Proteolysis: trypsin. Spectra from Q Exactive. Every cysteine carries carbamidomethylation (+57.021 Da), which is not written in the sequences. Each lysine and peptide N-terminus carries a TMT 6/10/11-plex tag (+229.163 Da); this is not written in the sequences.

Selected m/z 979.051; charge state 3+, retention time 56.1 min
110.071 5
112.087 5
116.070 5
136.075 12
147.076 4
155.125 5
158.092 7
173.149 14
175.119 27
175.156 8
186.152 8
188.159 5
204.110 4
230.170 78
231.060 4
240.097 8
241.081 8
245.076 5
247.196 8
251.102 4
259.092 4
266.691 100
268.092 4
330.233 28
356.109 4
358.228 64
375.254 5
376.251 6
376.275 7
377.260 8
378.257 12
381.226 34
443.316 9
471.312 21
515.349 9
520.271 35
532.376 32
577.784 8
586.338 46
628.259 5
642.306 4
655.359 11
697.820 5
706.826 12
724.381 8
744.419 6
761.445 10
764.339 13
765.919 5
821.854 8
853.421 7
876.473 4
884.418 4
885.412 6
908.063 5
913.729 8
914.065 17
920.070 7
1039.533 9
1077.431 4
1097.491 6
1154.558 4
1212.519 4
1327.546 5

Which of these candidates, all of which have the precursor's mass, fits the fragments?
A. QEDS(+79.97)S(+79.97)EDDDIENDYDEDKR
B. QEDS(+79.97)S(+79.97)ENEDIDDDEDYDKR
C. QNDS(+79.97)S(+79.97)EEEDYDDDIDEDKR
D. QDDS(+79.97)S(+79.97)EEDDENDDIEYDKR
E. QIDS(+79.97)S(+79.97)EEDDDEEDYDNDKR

Answer: E
b and y ions that find a matching peak: 6 for A, 4 for B, 4 for C, 4 for D and 17 for E.

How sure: 99%
Interpreted peaks: 175.119: y1; 532.376: y2; 266.691: y2++; 761.445: y4; 381.226: y4++; 876.473: y5; 1039.533: y6; 520.271: y6++; 1154.558: y7; 577.784: y7++; 642.306: y8++; 706.826: y9++; 764.339: y10++; 821.854: y11++; 358.228: b1; 471.312: b2; 586.338: b3; 158.092: y1-NH3; 515.349: y2-NH3; 744.419: y4-NH3; 697.820: y9-H2O++; 655.359: b4-H3PO4; 330.233: a1; 443.316: a2; 231.060: DD internal; 241.081: EE-H2O internal; 245.076: ED internal; 259.092: EE internal; 112.087: immonium R-NH3; 136.075: immonium Y; 230.170: tag ion